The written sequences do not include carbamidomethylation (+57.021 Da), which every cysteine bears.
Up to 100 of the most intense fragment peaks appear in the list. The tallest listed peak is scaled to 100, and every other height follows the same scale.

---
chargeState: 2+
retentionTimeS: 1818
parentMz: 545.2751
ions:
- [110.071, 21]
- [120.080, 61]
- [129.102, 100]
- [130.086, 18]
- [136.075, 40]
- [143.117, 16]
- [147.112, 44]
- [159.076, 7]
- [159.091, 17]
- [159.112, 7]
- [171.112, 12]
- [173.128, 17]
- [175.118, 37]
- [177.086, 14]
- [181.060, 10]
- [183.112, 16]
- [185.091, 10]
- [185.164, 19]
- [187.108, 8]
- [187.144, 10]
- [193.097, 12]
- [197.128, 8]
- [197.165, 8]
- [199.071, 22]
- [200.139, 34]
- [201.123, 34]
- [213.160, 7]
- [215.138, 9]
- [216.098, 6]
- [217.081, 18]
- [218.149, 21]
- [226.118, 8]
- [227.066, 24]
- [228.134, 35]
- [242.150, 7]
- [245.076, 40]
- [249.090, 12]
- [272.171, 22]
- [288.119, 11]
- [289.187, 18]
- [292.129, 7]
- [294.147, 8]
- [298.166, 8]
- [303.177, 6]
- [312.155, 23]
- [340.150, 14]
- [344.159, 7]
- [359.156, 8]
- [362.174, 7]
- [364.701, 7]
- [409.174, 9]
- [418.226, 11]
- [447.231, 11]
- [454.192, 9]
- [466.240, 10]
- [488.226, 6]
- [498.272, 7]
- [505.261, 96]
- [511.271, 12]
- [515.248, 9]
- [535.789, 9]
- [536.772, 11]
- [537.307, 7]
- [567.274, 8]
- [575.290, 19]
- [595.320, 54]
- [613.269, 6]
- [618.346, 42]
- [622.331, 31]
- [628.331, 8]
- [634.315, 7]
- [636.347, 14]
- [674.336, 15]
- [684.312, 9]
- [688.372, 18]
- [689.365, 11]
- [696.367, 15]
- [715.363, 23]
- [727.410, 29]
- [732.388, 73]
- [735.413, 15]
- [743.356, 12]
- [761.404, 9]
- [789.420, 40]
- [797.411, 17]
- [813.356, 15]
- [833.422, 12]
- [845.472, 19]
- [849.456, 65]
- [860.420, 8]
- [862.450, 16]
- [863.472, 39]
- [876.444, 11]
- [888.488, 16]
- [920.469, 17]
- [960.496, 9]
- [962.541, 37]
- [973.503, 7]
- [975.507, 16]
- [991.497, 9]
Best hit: EDINISEAAK, probability 99%
Chemical formula: C45H76N12O19
Calculated monoisotopic mass: 1088.5350 Da
Explained intensity: 35%
Bonds covered: 9 of 9
Order not shown by the fragments: none
Peak labels:
m/z 147.112: y1
m/z 218.149: y2
m/z 289.187: y3
m/z 418.226: y4
m/z 505.261: y5
m/z 618.346: y6
m/z 732.388: y7
m/z 845.472: y8
m/z 960.496: y9
m/z 245.076: b2
m/z 129.102: y1-H2O
m/z 130.086: y1-NH3
m/z 200.139: y2-H2O
m/z 201.123: y2-NH3
m/z 715.363: y7-NH3
m/z 227.066: b2-H2O
m/z 340.150: b3-H2O
m/z 454.192: b4-H2O
m/z 567.274: b5-H2O
m/z 217.081: a2
m/z 288.119: int SEA
m/z 359.156: int SEAA
Another precursor seems to contribute: KINLGVGAYR [z=2] - y1 175.118, y4 466.240, y6 622.331, y7 735.413, y8 849.456, y9 962.541

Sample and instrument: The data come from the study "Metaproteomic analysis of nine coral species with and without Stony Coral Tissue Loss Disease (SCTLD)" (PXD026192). The digest was prepared with trypsin. Note that the instrument was Orbitrap Fusion Lumos.